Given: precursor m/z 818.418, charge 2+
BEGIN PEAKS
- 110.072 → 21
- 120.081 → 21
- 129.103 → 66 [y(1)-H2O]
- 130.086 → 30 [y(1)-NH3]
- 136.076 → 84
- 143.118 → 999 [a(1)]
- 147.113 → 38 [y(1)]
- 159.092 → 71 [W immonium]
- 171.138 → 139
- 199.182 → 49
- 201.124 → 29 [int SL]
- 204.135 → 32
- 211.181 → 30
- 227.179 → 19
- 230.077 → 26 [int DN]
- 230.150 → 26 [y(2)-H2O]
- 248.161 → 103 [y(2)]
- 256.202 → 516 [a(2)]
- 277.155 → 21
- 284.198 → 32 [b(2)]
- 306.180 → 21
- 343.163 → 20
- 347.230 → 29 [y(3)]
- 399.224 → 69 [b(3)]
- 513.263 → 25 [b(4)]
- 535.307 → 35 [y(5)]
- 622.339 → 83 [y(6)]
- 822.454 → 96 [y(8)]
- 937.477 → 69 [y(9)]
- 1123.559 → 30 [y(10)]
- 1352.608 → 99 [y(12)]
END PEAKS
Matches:
1) (+57.02)-LLDNWDSLSSTVTK, probability 0.70
Observed mass: 1634.821 Da

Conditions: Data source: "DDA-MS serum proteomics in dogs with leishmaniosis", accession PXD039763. The sample derives from Canis lupus familiaris. The peptides result from digestion with trypsin. Instrument used: Q Exactive.